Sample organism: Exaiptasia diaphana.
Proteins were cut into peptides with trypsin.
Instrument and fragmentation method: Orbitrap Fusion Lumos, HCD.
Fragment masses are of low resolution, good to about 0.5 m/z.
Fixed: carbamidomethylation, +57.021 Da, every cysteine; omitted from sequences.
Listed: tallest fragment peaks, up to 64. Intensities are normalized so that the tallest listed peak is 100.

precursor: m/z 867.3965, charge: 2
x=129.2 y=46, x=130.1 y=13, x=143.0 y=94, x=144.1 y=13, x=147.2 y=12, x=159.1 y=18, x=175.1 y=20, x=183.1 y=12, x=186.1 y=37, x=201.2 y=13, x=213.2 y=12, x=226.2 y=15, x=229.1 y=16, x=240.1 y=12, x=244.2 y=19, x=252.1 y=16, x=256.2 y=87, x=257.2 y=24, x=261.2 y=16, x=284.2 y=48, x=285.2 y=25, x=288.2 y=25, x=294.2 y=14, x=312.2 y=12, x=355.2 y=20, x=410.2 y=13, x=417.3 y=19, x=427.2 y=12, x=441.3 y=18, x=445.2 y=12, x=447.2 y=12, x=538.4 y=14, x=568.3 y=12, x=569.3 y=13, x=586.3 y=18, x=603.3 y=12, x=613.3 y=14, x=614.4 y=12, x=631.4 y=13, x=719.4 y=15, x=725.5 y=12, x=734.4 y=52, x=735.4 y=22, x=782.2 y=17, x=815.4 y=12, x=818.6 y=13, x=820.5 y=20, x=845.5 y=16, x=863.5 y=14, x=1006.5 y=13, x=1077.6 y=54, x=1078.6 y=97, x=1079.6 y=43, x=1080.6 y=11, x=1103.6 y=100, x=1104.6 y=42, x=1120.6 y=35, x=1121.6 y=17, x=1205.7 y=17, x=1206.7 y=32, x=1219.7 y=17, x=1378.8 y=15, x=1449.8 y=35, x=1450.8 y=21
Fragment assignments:
ion	m/z
y11	1103.6
y1-18	129.2
y11 M+1	1104.6
y8	820.5
y2-17	244.2
immonium W	159.1
y2	261.2
y7	719.4
b5-18	613.3
b5	631.4
y10	1006.5
y3	447.2
y1	147.2
b7	815.4
a5	603.3
b4	445.2
b4-18	427.2
Best hit: ESNNWPSVTGGSAWNK (prob. 99%)
Mods: none | Calculated mass: 1732.7805 Da | Precursor mass error: -1.2 ppm | Matched intensity: 25% | Protein match: Glycosyl hydrolase family 13 catalytic domain-containing protein (A0A913XXK1) | Location: 194-209 | Neutral mass: 1732.778 Da | Order not fixed by the main ion series: E1-N4, G10-A13